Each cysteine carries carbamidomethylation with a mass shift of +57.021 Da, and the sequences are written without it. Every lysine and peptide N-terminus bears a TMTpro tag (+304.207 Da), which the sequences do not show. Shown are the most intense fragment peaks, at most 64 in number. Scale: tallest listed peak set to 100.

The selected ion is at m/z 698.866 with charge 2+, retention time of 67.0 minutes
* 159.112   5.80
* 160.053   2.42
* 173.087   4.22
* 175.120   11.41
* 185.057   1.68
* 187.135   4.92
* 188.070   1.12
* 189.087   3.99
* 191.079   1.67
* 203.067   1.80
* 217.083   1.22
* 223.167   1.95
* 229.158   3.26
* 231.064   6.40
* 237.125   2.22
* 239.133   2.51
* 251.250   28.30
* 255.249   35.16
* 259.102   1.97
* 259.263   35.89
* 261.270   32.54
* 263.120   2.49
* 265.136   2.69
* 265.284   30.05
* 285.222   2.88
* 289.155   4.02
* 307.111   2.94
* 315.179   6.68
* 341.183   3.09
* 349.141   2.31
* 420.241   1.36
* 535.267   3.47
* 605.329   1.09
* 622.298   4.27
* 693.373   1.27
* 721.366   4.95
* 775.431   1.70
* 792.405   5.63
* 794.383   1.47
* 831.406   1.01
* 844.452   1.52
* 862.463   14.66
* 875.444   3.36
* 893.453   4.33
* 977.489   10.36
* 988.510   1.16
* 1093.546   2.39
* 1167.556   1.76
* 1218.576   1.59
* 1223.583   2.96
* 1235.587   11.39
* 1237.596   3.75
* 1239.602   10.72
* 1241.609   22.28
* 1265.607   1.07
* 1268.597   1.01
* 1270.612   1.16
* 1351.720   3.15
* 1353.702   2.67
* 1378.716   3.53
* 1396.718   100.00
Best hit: DDSVATLSER
Match probability: 0.90
Modifications: only the fixed ones
Molecular formula: C51[13C]7H98N14[15N]2O23
Share of listed intensity explained: 35%
Observed mass: 1395.717 Da
Peaks accounted for: y1 = 175.12 | y5 = 605.33 | y7 = 775.43 | y8 = 862.46 | y9 = 977.49 | b1 = 420.24 | b2 = 535.27 | b3 = 622.30 | b4 = 721.37 | b5 = 792.41 | b6 = 893.45 | y8-H2O = 844.45 | b6-H2O = 875.44 | a4 = 693.37 | prec = 1396.72

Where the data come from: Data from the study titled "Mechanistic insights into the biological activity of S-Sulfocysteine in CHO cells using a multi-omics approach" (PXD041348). The sample was obtained from Cricetulus griseus. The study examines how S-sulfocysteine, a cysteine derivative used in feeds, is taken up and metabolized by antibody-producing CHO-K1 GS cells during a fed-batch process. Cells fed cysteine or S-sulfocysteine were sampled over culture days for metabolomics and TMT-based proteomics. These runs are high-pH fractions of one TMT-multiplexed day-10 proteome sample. The sample: run type: fraction series; strain: CHO-K1 GS; material: cells; extract: tryptic peptides, high pH reversed-phase fraction; fraction: fraction 1. For digestion, trypsin was used. Instrument | timsTOF Pro.